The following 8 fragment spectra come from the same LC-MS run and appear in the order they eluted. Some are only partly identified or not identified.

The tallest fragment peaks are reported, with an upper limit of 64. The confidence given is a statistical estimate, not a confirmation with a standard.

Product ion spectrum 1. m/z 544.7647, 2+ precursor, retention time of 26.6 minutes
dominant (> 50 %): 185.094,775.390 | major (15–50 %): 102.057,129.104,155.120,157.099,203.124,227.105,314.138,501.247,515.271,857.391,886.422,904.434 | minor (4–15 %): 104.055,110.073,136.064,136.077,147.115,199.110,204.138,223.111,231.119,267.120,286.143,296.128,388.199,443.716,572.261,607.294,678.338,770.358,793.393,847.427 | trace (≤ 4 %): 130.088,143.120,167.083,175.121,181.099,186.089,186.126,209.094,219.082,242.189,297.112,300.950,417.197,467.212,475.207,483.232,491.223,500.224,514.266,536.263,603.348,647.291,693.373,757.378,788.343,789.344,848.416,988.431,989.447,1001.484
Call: VMSYAM(ox)QNK with an M+1 precursor (moderate, 70%); alternatively SPEFTDHQK (very low, 10%)
The evidence is split between these peptides.
Ion assignments (top candidate): [(104.06, "immonium M"), (129.10, "y1-H2O"), (130.09, "y1-NH3"), (136.08, "immonium Y"), (147.12, "y1"), (203.12, "a2"), (231.12, "b2"), (607.29, "y5"), (770.36, "y6"), (793.39, "y7-CH4SO"), (857.39, "y7"), (988.43, "y8")]

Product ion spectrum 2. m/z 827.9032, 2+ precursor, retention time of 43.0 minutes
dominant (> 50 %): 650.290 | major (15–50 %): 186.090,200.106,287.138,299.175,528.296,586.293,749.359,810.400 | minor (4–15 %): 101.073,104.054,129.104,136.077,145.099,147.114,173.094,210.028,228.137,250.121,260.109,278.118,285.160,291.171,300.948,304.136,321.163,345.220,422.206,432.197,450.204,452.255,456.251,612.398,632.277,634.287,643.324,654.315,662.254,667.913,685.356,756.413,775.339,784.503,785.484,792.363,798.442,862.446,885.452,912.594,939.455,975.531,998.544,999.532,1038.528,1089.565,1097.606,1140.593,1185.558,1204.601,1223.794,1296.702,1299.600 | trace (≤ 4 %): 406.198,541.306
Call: ANVANM(ox)VEGVSN(deam)GFTK (high, 95%)
Ion assignments: [(104.05, "immonium M"), (129.10, "y1-H2O"), (147.11, "y1"), (186.09, "b2"), (285.16, "b3"), (432.20, "int(VANM(ox))"), (452.26, "y4"), (654.32, "y6"), (810.40, "y8"), (939.46, "y9"), (1038.53, "y10"), (1185.56, "y11"), (1299.60, "y12")]

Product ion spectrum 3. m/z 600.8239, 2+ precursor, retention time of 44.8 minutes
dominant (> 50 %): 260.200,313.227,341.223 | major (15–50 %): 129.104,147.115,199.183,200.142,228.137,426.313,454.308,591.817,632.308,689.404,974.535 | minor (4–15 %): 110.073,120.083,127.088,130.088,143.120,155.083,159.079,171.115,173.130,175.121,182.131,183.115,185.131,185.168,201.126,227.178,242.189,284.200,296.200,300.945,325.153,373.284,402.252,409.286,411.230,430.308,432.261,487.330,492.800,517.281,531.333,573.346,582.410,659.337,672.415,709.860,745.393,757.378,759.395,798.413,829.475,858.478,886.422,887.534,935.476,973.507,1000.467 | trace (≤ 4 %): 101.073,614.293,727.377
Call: QVDLIN(deam)DNIR (very high, 99%)
Ion assignments: [(101.07, "a1"), (175.12, "y1"), (200.14, "a2"), (228.14, "b2"), (325.15, "b3-H2O"), (402.25, "y3"), (517.28, "y4"), (591.82, "precursor-H2O^2"), (614.29, "y5-H2O"), (632.31, "y5"), (727.38, "y6-H2O"), (745.39, "y6"), (858.48, "y7"), (973.51, "y8")]

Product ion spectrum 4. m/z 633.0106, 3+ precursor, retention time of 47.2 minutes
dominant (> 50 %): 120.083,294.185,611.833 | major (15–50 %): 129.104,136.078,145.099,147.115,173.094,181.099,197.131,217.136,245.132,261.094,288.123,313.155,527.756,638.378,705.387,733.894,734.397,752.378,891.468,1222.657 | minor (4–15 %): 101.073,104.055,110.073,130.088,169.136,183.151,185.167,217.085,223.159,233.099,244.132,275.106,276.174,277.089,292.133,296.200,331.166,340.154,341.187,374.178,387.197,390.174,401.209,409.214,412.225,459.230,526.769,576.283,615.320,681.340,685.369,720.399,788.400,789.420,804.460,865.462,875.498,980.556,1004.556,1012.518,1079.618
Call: TAASVPFPLSEEHAQLAK with an M+1 precursor (high, 90%)
Ion assignments: [(101.07, "immonium Q"), (110.07, "immonium H"), (120.08, "immonium F"), (129.10, "y1-H2O"), (130.09, "y1-NH3"), (145.10, "a2"), (147.12, "y1"), (173.09, "b2"), (244.13, "b3"), (313.16, "b4-H2O"), (331.17, "b4"), (412.23, "b5-H2O"), (611.83, "y11^2"), (685.37, "y12^2"), (733.89, "y13^2"), (734.40, "y13^2+i"), (1012.52, "y9"), (1222.66, "y11")]

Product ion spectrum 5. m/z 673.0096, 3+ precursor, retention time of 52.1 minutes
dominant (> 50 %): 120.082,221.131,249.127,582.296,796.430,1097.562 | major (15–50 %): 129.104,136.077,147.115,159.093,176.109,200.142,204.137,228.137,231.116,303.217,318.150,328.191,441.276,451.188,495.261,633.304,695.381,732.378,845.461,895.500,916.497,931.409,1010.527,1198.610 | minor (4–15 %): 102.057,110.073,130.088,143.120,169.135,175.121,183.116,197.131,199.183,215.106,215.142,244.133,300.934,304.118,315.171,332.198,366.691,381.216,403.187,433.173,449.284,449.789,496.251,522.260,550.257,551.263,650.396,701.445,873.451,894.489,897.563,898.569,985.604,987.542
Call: N(deam)GVDTDKAEVAALVHDYAK (high, 95%)
Ion assignments: [(102.06, "immonium E"), (110.07, "immonium H"), (129.10, "y1-H2O"), (130.09, "y1-NH3"), (136.08, "immonium Y"), (147.12, "y1"), (200.14, "y2-H2O"), (244.13, "a3"), (366.69, "y6^2"), (381.22, "y3"), (496.25, "y4"), (551.26, "b11^2"), (633.30, "y5"), (732.38, "y6"), (845.46, "y7"), (873.45, "y16^2"), (916.50, "y8"), (931.41, "b9"), (987.54, "y9"), (1198.61, "y11-NH3")]

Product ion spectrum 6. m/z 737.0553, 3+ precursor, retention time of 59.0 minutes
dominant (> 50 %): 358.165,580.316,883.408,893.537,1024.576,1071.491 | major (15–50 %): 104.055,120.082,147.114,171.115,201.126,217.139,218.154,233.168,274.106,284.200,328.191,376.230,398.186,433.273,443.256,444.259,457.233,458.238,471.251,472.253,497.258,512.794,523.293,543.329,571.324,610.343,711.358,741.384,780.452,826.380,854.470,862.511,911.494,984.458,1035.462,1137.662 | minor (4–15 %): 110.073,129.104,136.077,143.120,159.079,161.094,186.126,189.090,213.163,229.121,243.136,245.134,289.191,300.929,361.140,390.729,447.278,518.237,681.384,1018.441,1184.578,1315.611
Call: LGLPYHVIMLSTGDMGFSAAK with an M+1 precursor (very high, 99%)
Ion assignments: [(104.06, "immonium M"), (110.07, "immonium H"), (120.08, "immonium F"), (129.10, "y1-H2O"), (136.08, "immonium Y"), (143.12, "a2"), (147.11, "y1"), (159.08, "int(TG)"), (161.09, "int(ST-CO)"), (171.12, "b2"), (189.09, "int(ST)"), (201.13, "y2-NH3"), (213.16, "int(VI)"), (217.14, "int(IM-CO)"), (218.15, "y2"), (245.13, "int(IM)"), (274.11, "int(TGD)"), (284.20, "b3"), (289.19, "y3"), (361.14, "int(STGD)"), (390.73, "b7^2"), (398.19, "int(PYH)"), (497.26, "int(PYHV)"), (512.79, "b9^2"), (523.29, "y5"), (580.32, "y6"), (610.34, "int(PYHVI)"), (681.38, "b6"), (711.36, "y7"), (741.38, "int(PYHVIM)"), (780.45, "b7"), (826.38, "y8"), (883.41, "y9"), (893.54, "b8"), (984.46, "y10"), (1024.58, "b9"), (1071.49, "y11"), (1137.66, "b10"), (1184.58, "y12"), (1315.61, "y13")]

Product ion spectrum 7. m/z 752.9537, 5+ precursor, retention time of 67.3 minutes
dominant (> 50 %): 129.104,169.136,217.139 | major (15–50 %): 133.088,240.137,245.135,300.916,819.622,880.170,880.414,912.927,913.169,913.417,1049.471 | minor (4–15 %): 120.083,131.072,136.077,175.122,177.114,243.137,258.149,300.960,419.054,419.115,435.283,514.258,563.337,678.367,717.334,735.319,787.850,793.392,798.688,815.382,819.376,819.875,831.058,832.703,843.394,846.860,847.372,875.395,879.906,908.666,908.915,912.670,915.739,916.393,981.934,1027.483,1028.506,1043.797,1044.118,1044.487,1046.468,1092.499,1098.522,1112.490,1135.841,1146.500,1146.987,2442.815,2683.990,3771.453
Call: LMIEKPFGTSYTTAEELQNDLENAFSDDQLFR and a calcium ion in place of two protons (+37.947 Da), position not fixed by the fragments (low, 40%)
Ion assignments: [(120.08, "immonium F"), (136.08, "immonium Y"), (175.12, "y1"), (217.14, "a2"), (245.14, "b2"), (435.28, "y3"), (514.26, "y8^2"), (563.34, "y4"), (678.37, "y5"), (793.39, "y6"), (880.41, "y7"), (916.39, "y15-H2O^2"), (981.93, "y16^2"), (1027.48, "y8"), (1046.47, "y17^2"), (1098.52, "y9"), (1146.50, "y19^2")]

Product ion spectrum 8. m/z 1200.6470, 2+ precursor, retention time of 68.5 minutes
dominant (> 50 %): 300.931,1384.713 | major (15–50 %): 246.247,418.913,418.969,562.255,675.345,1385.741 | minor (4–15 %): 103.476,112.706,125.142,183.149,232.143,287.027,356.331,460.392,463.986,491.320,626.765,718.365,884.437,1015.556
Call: LADDFILNIPIIAEAN(deam)GVATDGR with an M+1 precursor (low, 60%)
Ion assignments: [(232.14, "y2"), (562.26, "b5"), (675.35, "b6"), (1015.56, "b9"), (1384.71, "y14")]

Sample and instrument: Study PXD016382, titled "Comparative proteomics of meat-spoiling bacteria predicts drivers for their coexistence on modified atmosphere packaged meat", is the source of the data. Sample details: material: bacterial cells; medium: meat simulation medium; time: exponential growth phase. Digestion was done with trypsin. The spectra come from Q Exactive HF-X, and fragmentation was by HCD.